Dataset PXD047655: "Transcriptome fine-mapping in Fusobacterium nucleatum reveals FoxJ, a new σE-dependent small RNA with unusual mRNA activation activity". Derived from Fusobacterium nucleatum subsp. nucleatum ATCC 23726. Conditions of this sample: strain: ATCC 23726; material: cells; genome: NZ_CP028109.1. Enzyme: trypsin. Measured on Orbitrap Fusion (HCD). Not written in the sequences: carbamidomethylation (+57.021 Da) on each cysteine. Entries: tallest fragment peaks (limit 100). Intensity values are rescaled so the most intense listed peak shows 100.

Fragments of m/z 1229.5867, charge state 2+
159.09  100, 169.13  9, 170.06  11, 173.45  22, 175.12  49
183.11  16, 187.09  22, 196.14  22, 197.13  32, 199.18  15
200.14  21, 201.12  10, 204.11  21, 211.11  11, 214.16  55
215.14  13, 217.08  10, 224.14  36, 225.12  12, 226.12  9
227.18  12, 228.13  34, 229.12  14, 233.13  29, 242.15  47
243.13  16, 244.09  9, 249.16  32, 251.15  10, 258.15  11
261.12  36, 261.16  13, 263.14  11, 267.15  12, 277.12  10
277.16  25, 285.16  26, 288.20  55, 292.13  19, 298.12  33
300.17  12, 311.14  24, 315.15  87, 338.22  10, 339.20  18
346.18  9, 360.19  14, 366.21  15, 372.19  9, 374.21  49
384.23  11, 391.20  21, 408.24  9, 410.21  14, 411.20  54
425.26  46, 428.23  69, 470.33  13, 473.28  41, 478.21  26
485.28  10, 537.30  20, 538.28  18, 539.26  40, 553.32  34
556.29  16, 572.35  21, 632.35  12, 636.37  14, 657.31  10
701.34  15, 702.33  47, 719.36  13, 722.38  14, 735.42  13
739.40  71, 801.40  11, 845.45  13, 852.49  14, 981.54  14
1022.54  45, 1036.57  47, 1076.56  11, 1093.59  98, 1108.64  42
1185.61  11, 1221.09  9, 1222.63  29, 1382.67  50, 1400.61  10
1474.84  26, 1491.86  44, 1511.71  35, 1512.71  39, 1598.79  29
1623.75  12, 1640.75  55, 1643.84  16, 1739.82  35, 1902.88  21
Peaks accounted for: 175.12 is y1 +R | 288.20 is y2 +L | 425.26 is y3 +H | 553.32 is y4 +Q | 739.40 is y5 +W | 852.49 is y6 +I | 1036.57 is y8 +PS | 1093.59 is y9 +G | 1222.63 is y10 +E | 1382.67 is y11 +C | 1511.71 is y12 +E | 1640.75 is y13 +E | 1739.82 is y14 +V | 1902.88 is y15 +Y | 242.15 is b2 +QL | 428.23 is b3 +W | 556.29 is b4 +Q | 719.36 is b5 +Y | 408.24 is y3-NH3 | 722.38 is y5-NH3 | 1076.56 is y9-NH3 | 224.14 is b2-H2O | 225.12 is b2-NH3 | 411.20 is b3-NH3 | 538.28 is b4-H2O | 539.26 is b4-NH3 | 701.34 is b5-H2O | 702.33 is b5-NH3 | 801.40 is b6-NH3 | 214.16 is a2 | 183.11 is internal-SI-H2O | 201.12 is internal-SI | 211.11 is internal-VE-H2O | 229.12 is internal-VE | 251.15 is internal-HL | 263.14 is internal-YV | 292.13 is internal-QY | 300.17 is internal-LW | 315.15 is internal-WQ | 391.20 is internal-QYV | 478.21 is internal-WQY | 159.09 is immonium W | 1512.71 is y12 isotope
First choice: QLWQYVEECEGPSIWQHLR [0.99]
Chemical formula: C111H160N30O32S
Matched intensity: 57%
Bonds covered: 16 of 18